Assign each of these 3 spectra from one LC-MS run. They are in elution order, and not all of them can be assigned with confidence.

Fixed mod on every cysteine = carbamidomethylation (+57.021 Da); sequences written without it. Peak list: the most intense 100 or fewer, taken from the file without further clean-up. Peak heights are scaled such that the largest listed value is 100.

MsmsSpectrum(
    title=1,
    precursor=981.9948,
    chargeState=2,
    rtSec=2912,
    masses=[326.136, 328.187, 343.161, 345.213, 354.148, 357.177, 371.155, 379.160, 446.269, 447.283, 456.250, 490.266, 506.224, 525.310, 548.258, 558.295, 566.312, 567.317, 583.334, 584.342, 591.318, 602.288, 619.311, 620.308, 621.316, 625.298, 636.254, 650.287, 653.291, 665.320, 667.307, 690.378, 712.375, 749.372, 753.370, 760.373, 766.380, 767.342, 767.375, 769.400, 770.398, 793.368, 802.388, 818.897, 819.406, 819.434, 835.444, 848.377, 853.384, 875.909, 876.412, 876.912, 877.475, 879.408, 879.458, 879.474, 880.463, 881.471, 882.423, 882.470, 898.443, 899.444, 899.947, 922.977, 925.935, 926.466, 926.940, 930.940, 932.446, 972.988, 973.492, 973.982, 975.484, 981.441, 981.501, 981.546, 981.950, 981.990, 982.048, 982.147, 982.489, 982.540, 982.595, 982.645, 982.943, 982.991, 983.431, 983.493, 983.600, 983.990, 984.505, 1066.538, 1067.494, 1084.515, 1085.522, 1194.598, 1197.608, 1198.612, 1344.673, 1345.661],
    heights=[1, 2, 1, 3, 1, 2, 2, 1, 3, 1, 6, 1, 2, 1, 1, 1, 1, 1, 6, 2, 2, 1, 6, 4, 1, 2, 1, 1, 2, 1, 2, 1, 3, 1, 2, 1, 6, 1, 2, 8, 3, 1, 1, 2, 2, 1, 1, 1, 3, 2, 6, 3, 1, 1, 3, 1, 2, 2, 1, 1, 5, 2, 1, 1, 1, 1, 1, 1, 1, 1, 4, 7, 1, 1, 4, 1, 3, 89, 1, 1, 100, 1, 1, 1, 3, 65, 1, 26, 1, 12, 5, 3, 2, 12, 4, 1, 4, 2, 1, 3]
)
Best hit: LVN(+0.98)QYFLWEGEHNGKK, probability 0.85; else LVNQ(+0.98)YFLWEGEHNGKK, probability 0.10
Too few site-determining ions to place the modification firmly.
Labelled peaks, assuming the first: 446.269 y4 | 583.334 y5 | 712.375 y6 | 769.400 y7 | 898.443 y8 | 1084.515 y9 | 1197.608 y10 | 1344.673 y11 | 875.909 y14++ | 328.187 b3 | 456.250 b4 | 619.311 b5 | 766.380 b6 | 879.458 b7 | 1194.598 b9 | 566.312 y5-NH3 | 1067.494 y9-NH3 | 602.288 b5-NH3 | 591.318 a5 | 972.988 precursor-H2O++ | 973.492 precursor-NH3++ | 981.990 precursor++ | 343.161 internal VN(+0.98)Q | 506.224 internal VN(+0.98)QY | 584.342 y5 13C | 770.398 y7 13C | 880.463 b7 13C | 881.471 b7 13C2 | 882.470 b7 13C3 | 899.444 y8 13C | 982.489 precursor++ 13C | 1085.522 y9 13C | 1198.612 y10 13C

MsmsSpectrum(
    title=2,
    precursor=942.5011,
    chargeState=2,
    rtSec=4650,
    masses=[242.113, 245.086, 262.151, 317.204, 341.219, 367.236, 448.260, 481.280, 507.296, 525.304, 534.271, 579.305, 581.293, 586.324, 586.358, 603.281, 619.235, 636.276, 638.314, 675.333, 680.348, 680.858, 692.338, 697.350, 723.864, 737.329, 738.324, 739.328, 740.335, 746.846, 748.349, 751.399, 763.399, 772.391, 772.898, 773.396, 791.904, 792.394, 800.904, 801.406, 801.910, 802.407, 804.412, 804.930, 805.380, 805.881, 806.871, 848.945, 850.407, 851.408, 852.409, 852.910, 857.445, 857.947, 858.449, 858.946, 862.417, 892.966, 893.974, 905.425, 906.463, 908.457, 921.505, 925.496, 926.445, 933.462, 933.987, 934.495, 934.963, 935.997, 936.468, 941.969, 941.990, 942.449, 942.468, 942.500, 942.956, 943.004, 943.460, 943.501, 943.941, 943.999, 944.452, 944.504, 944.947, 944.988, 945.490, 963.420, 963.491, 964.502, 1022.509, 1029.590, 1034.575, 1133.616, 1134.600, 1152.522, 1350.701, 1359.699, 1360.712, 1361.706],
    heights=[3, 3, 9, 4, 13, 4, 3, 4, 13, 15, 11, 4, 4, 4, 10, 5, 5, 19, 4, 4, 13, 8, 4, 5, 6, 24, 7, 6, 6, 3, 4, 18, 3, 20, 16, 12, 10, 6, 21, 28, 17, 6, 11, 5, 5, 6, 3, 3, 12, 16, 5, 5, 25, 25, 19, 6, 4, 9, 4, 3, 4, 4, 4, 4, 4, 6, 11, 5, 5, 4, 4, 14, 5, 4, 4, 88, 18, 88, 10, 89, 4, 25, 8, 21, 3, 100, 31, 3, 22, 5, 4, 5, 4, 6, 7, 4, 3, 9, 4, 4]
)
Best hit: VALGPSPEGLLLTCVDSR, probability 0.75
Labelled peaks: 262.151 y2 | 636.276 y5 | 737.329 y6 | 850.407 y7 | 963.491 y8 | 1359.699 y12 | 680.348 y12++ | 723.864 y13++ | 772.391 y14++ | 800.904 y15++ | 857.445 y16++ | 892.966 y17++ | 341.219 b4 | 525.304 b6 | 751.399 b8 | 921.505 b10 | 1034.575 b11 | 791.904 y15-H2O++ | 792.394 y15-NH3++ | 848.945 y16-NH3++ | 507.296 b6-H2O | 933.987 precursor-NH3++ | 942.500 precursor++ | 242.113 internal GPS | 581.293 internal PSPEGL | 772.898 y14++ 13C | 773.396 y14++ 13C2 | 801.406 y15++ 13C | 801.910 y15++ 13C2 | 802.407 y15++ 13C3 | 857.947 y16++ 13C | 858.449 y16++ 13C2 | 858.946 y16++ 13C3 | 934.495 precursor-NH3++ 13C | 943.004 precursor++ 13C | 943.501 precursor++ 13C2 | 943.999 precursor++ 13C3 | 964.502 y8 13C | 1360.712 y12 13C | 1361.706 y12 13C2

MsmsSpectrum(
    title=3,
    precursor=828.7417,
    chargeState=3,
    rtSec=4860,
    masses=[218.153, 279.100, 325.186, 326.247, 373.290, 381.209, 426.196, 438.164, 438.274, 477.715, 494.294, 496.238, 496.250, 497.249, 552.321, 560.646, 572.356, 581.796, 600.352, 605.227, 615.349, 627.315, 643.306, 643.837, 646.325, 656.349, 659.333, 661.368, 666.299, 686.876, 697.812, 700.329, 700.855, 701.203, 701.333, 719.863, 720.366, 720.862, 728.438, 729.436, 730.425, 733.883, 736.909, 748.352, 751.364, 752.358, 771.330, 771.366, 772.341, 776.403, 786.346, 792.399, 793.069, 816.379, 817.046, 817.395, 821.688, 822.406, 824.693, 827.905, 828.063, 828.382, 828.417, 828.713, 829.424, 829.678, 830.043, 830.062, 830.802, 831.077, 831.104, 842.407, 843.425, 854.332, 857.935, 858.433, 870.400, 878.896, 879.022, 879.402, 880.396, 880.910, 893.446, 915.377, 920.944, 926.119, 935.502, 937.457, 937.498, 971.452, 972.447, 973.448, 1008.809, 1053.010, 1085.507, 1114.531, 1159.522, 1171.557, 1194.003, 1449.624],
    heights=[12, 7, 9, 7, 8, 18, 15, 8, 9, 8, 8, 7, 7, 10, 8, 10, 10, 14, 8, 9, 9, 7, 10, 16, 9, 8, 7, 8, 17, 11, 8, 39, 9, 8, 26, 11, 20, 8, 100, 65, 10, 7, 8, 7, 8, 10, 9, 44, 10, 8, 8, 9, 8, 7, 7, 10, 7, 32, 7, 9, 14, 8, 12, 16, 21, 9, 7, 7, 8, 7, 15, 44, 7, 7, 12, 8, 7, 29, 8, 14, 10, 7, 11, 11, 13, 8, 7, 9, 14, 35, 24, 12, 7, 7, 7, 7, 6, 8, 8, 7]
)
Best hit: KLLE(+14.02)MVPGGVDCSLEAAGFDYAK, probability 0.60; else K(+14.02)LLEMVPGGVDCSLEAAGFDYAK, probability 0.20
Too few site-determining ions to place the modification firmly.
Labelled peaks, assuming the first: 218.153 y2 | 381.209 y3 | 496.238 y4 | 643.306 y5 | 700.329 y6 | 771.366 y7 | 842.407 y8 | 971.452 y9 | 1171.557 y11 | 666.299 y12++ | 878.896 y17++ | 748.352 y21+++ | 728.438 b6 | 700.855 b13++ | 477.715 y9-NH3++ | 426.196 internal PGGVD | 701.333 y6 13C | 729.436 b6 13C | 879.402 y17++ 13C | 972.447 y9 13C | 973.448 y9 13C2

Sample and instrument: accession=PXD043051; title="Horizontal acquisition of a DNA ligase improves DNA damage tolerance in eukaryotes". Organism(s): Adineta vaga. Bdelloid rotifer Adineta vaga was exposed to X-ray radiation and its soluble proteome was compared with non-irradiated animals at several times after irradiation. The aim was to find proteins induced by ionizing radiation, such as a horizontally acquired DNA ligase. The enzyme used for digestion was trypsin. Measurements were performed with timsTOF Pro as the instrument.